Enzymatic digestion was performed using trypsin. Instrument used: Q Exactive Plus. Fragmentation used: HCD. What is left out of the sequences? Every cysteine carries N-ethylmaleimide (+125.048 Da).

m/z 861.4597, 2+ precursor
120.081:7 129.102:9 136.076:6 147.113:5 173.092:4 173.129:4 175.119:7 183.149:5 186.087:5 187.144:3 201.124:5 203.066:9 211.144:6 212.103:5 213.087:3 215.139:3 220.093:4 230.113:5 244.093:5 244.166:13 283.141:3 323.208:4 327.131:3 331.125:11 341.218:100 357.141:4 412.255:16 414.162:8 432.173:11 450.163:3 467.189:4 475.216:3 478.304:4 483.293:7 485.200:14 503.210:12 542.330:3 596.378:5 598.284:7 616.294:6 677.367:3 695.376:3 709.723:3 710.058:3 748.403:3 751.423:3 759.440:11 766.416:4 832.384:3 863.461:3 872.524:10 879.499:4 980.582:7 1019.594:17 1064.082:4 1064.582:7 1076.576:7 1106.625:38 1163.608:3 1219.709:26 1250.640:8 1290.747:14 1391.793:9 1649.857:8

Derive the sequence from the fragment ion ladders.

The uncharged mass of the precursor at m/z 861.4597 (2+) is 1720.905 Da.

The y-ion series, read from the C-terminus, with a start of 19.018 (water plus a proton):
y1 147.113: +128.095 = K
y2 244.166: +97.053 = P
y3 341.218: +97.052 = P
y4 412.255: +71.037 = A
y5 483.293: +71.038 = A
y6 596.378: +113.085 = L/I
y7 759.440: +163.062 = Y
y8 872.524: +113.084 = L/I
y9 1019.594: +147.070 = F
y10 1106.625: +87.031 = S
y11 1219.709: +113.084 = L/I
y12 1290.747: +71.038 = A
y13 1391.793: +101.046 = T
Between the last y ion and the whole peptide (MH+): 330.12 = an open gap

The b-ion series, read from the N-terminus, with a start of 1.007 (one proton):
b2 203.066: +202.059 = a gap that could be A + M, or D + S
b3 331.125: +128.059 = Q
b4 432.173: +101.048 = T
b5 503.210: +71.037 = A
b6 616.294: +113.084 = L/I

Together the steps give <202.059>QTALSFLYLAAPPK, with each open stretch written as its mass. L = Leu or Ile.

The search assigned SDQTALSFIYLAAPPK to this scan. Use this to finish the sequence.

202.059 = SD (calculated 202.059)
Total: 1720.904 Da calculated, 1720.905 Da from the precursor.

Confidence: 0.99
Fragment ions:
Imm-F	120.08
y1-H2O	129.10
Imm-Y	136.08
y1	147.11
internal TA	173.09
internal LS-CO	173.13
internal LS	201.12
b2	203.07
internal QT-H2O	212.10
internal QT	230.11
internal DQ	244.09
y2	244.17
y3-H2O	323.21
b3	331.13
y3	341.22
y4	412.26
b4-H2O	414.16
b4	432.17
a5	475.22
y5	483.29
b5-H2O	485.20
b5	503.21
y6	596.38
b6-H2O	598.28
b6	616.29
y14-H2O++	751.42
y7	759.44
b8-H2O	832.38
y8	872.52
y9	1019.59
y10	1106.63
y11	1219.71
y12	1290.75
y13	1391.79